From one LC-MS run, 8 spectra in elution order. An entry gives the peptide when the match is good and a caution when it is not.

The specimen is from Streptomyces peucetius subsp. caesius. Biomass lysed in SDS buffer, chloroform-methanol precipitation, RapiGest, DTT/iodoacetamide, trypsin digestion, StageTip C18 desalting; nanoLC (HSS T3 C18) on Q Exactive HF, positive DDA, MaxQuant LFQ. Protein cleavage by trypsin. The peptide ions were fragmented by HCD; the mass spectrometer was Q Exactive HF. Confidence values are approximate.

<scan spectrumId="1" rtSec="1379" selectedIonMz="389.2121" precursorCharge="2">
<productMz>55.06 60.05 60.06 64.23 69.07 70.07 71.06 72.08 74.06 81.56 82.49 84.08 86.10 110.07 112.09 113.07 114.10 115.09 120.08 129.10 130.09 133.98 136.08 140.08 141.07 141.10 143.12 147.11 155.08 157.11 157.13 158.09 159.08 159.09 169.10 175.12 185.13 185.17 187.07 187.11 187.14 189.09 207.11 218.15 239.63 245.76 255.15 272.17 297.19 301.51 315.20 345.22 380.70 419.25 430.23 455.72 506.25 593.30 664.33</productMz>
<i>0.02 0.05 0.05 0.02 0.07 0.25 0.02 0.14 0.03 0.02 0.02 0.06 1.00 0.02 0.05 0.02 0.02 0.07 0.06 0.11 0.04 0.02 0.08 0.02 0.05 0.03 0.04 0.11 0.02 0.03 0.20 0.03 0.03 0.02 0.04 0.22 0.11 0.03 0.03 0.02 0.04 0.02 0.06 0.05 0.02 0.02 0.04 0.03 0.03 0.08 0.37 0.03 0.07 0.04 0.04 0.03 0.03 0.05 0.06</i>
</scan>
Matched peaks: 147.11 -> y1 +K, 218.15 -> y2 +A, 315.20 -> y3 +P, 430.23 -> y4 +D, 593.30 -> y5 +Y, 664.33 -> y6 +A, 185.13 -> b2 +IA, 129.10 -> y1-H2O, 130.09 -> y1-NH3, 297.19 -> y3-H2O, 157.13 -> a2, 380.70 -> precursor-NH3^2, 141.10 -> internal PA-CO, 169.10 -> internal PA, 70.07 -> immonium P, 84.08 -> immonium K-NH3, 86.10 -> immonium L/I, 136.08 -> immonium Y
Proposed peptide: IAYDPAK
Confidence in the match: confident, 99%

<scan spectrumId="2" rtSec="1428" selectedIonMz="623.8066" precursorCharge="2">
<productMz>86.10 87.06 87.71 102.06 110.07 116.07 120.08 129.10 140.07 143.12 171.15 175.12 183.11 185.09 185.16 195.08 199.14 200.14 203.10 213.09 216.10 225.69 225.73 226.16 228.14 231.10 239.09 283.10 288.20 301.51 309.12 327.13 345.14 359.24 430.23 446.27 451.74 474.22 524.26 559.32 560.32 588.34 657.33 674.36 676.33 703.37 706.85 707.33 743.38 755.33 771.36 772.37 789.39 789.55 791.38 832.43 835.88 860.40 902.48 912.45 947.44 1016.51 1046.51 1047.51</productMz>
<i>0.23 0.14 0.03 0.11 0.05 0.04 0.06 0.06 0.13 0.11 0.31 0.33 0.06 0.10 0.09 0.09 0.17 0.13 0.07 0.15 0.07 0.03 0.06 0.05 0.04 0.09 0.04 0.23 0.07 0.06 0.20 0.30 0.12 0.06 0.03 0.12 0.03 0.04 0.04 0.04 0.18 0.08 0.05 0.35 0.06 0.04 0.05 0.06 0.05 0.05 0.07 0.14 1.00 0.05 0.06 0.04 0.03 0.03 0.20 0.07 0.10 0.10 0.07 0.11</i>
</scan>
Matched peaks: 175.12 -> y1 +R, 288.20 -> y2 +L, 359.24 -> y3 +A, 446.27 -> y4 +S, 560.32 -> y5 +N, 674.36 -> y6 +N, 789.39 -> y7 +N[+0.9840], 902.48 -> y8 +L, 451.74 -> y8^2, 1016.51 -> y9 +N, 231.10 -> b2 +ET, 345.14 -> b3 +N, 657.33 -> y6-NH3, 771.36 -> y7-H2O, 772.37 -> y7-NH3, 213.09 -> b2-H2O, 327.13 -> b3-H2O, 102.06 -> a1, 203.10 -> a2, 200.14 -> internal NL-CO, 216.10 -> internal TN, 228.14 -> internal NL, 86.10 -> immonium L/I, 87.06 -> immonium N
Proposed peptide: ETNLN[+0.9840]NNSALR
Confidence in the match: confident, 99%

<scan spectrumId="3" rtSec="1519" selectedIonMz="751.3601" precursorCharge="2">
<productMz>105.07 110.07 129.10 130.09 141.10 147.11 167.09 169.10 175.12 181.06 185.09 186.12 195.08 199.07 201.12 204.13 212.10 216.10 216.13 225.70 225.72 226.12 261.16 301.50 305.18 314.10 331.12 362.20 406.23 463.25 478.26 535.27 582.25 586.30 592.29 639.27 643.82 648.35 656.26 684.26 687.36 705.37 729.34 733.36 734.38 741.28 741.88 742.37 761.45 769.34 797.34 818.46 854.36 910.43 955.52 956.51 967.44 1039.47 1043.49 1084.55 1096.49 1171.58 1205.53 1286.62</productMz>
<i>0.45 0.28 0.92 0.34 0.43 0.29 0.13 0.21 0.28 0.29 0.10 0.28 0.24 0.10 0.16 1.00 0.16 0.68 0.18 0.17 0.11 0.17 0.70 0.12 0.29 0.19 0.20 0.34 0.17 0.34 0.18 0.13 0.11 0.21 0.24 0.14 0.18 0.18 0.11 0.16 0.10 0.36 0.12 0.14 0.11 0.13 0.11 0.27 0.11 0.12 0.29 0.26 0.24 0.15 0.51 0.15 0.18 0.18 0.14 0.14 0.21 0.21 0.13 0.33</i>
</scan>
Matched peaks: 147.11 -> y1 +K, 204.13 -> y2 +G, 305.18 -> y3 +T, 406.23 -> y4 +T, 592.29 -> y5 +E[+57.0215], 705.37 -> y6 +L, 818.46 -> y7 +L, 955.52 -> y8 +H, 478.26 -> y8^2, 1084.55 -> y9 +E, 1171.58 -> y10 +S, 586.30 -> y10^2, 1286.62 -> y11 +D, 643.82 -> y11^2, 216.10 -> b2 +SQ, 331.12 -> b3 +D, 684.26 -> b6 +SEH, 797.34 -> b7 +L, 910.43 -> b8 +L, 1096.49 -> b9 +E[+57.0215], 129.10 -> y1-H2O, 130.09 -> y1-NH3, 186.12 -> y2-H2O, 687.36 -> y6-H2O, 199.07 -> b2-NH3, 314.10 -> b3-NH3, 656.26 -> a6, 769.34 -> a7, 110.07 -> immonium H
Proposed peptide: SQDSEHLLE[+57.0215]TTGK
Confidence in the match: possible, 55%
Other candidates: SQDSEH[+57.0215]LLETTGK, unlikely, 15%; anything else, unlikely, 30%
Positional isomers that this scan does not fully resolve.

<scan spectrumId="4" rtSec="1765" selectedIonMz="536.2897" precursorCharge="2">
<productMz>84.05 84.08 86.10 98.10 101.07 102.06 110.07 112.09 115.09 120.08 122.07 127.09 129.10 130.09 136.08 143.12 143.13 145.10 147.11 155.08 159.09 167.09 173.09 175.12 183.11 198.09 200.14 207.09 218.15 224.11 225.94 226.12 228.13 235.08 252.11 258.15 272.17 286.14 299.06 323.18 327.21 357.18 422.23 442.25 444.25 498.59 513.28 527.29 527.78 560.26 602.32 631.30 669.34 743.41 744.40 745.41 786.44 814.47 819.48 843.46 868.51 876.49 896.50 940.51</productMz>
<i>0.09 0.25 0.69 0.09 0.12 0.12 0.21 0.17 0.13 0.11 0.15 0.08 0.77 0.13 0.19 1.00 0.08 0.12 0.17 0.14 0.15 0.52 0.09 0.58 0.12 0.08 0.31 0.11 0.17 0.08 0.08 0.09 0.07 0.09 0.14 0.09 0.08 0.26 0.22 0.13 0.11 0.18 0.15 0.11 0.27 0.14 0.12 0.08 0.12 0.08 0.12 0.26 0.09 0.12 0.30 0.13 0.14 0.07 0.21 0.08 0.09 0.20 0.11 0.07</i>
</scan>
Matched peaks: 147.11 -> y1 +K, 218.15 -> y2 +A, 444.25 -> y4 +PE, 602.32 -> y6 +GT, 786.44 -> y8 +AL, 286.14 -> b2 +[+57.0215]-LD, 357.18 -> b3 +A, 527.29 -> b5 +LG, 129.10 -> y1-H2O, 130.09 -> y1-NH3, 200.14 -> y2-H2O, 143.12 -> a1, 258.15 -> a2, 527.78 -> precursor-NH3^2, 84.05 -> immonium E-H2O, 84.08 -> immonium K-NH3, 86.10 -> immonium L/I, 102.06 -> immonium E
Proposed peptide: [+57.0215]-LDALGTPEAK
Confidence in the match: possible, 60%
Other candidates: [+57.0215]-IDALGTPEAK, unlikely, 10%; anything else, unlikely, 30%
The I/L forms fit the peaks equally well.

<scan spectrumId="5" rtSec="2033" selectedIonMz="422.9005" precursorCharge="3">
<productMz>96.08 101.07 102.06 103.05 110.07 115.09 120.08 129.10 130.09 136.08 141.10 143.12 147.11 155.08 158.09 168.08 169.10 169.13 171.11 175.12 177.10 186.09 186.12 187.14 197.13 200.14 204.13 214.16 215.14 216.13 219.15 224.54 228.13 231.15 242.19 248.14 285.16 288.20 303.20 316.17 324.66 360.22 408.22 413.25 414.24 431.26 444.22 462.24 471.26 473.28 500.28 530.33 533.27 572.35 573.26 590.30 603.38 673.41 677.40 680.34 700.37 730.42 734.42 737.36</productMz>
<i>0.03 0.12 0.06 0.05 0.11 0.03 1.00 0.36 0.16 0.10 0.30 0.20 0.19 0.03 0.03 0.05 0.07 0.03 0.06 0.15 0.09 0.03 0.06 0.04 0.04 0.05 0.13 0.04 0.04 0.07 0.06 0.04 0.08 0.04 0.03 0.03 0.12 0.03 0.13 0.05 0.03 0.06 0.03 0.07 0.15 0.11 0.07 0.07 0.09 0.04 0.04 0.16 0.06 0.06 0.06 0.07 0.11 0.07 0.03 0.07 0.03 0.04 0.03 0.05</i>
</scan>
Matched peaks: 147.11 -> y1 +K, 303.20 -> y3 +GV, 431.26 -> y4 +Q, 216.13 -> y4^2, 530.33 -> y5 +V, 677.40 -> y6 +F, 734.42 -> y7 +G, 186.12 -> b1 +[+57.0215]-K, 462.24 -> b3 +FE, 533.27 -> b4 +A, 590.30 -> b5 +G, 737.36 -> b6 +F, 129.10 -> y1-H2O, 130.09 -> y1-NH3, 413.25 -> y4-H2O, 414.24 -> y4-NH3, 316.17 -> b2-NH3, 158.09 -> b2-H2O^2, 444.22 -> b3-H2O, 573.26 -> b5-NH3, 186.09 -> internal QG, 200.14 -> internal VQ-CO, 228.13 -> internal VQ, 285.16 -> internal VQG, 101.07 -> immonium Q, 102.06 -> immonium E, 120.08 -> immonium F
Proposed peptide: [+57.0215]-KFEAGFVQGVK
Confidence in the match: possible, 60%
Other candidates: K[+57.0215]FEAGFVQGVK, unlikely, 15%; anything else, unlikely, 25%
Positional isomers that this scan does not fully resolve.

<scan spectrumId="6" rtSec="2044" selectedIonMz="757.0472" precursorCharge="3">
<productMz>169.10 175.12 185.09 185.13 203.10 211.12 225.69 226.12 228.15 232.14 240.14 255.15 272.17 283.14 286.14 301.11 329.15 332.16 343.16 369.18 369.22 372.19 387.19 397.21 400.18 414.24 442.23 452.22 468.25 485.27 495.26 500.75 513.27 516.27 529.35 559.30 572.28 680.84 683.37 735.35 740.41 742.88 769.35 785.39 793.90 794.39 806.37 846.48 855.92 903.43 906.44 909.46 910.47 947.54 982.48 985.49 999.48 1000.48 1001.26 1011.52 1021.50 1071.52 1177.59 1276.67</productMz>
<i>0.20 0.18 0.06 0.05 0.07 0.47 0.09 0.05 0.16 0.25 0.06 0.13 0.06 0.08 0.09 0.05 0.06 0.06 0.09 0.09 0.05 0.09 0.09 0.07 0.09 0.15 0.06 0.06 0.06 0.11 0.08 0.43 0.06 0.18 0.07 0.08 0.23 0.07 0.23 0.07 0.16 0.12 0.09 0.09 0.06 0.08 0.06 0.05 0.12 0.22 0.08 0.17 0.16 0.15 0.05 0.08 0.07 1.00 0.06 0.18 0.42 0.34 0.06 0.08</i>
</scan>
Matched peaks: 175.12 -> y1 +R, 272.17 -> y2 +P, 683.37 -> y6, 909.46 -> y8 +PE, 742.88 -> y12^2, 855.92 -> y14^2 +PE, 1021.50 -> y17^2 +PAY, 228.15 -> b2 +AR, 559.30 -> b5 +PAY, 785.39 -> b7 +PE, 680.84 -> b11^2, 793.90 -> b13^2 +PE, 906.44 -> b16^2 +PGA, 999.48 -> b17^2 +W, 255.15 -> y2-NH3, 794.39 -> y7-H2O, 211.12 -> b2-NH3, 226.12 -> internal PGA, 332.16 -> internal PAY
Proposed peptide: ARPAYPEYQQRPEPGAWPR
Confidence in the match: probable, 90%

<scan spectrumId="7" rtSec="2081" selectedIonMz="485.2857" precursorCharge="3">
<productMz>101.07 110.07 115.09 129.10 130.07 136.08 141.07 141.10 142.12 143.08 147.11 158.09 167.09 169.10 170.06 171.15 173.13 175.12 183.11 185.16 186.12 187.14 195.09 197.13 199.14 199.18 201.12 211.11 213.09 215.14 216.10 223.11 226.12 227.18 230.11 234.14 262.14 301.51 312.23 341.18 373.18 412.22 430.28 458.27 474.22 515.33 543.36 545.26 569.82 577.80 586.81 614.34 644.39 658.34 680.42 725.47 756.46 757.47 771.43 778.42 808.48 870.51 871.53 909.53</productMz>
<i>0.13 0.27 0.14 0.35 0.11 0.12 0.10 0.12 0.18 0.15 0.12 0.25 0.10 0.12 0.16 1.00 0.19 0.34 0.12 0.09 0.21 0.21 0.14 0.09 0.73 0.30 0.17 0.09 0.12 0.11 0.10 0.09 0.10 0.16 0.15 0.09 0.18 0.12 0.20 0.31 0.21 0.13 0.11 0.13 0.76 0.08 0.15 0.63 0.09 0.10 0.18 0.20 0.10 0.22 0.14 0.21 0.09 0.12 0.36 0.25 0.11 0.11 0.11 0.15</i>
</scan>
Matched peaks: 175.12 -> y1 +R, 430.28 -> y4 +ALA, 543.36 -> y5 +L, 680.42 -> y6 +H, 808.48 -> y7 +Q, 909.53 -> y8 +T, 569.82 -> y10^2 +TQ, 215.14 -> b2 +LT, 158.09 -> y1-NH3, 197.13 -> b2-H2O, 187.14 -> a2, 101.07 -> immonium Q, 110.07 -> immonium H
Proposed peptide: LTVTQTQHLALAR isolated at M+2
Confidence in the match: confident, 99%

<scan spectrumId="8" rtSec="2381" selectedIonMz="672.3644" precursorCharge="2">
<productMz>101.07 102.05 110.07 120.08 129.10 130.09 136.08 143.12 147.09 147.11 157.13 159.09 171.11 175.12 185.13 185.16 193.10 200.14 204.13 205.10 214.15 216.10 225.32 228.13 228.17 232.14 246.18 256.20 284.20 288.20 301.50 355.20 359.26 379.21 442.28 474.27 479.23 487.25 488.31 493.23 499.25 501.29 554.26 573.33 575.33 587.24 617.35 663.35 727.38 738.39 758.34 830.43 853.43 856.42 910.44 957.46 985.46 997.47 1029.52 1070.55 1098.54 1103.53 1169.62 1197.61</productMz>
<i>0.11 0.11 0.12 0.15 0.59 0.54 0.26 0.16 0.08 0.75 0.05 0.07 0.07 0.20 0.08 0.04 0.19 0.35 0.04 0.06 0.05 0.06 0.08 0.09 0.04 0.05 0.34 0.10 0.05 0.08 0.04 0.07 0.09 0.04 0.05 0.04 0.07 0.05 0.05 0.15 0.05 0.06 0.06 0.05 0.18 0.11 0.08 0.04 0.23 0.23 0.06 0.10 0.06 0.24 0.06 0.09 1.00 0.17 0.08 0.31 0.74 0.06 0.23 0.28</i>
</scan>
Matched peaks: 147.11 -> y1 +K, 246.18 -> y2 +V, 359.26 -> y3 +L, 488.31 -> y4 +E, 617.35 -> y5 +E, 501.29 -> y8^2 +RLD, 228.13 -> b2 +[+57.0215]-GL, 727.38 -> b6, 856.42 -> b7 +E, 985.46 -> b8 +E, 493.23 -> b8^2, 1098.54 -> b9 +L, 1197.61 -> b10 +V, 129.10 -> y1-H2O, 130.09 -> y1-NH3, 228.17 -> y2-H2O, 200.14 -> a2, 957.46 -> a8, 1070.55 -> a9, 1169.62 -> a10, 102.05 -> immonium E
Proposed peptide: [+57.0215]-GLDRLDEELVK
Confidence in the match: possible, 60%
Other candidates: GLD[+57.0215]RLDEELVK, unlikely, 10%; anything else, unlikely, 30%
Positional isomers that this scan does not fully resolve.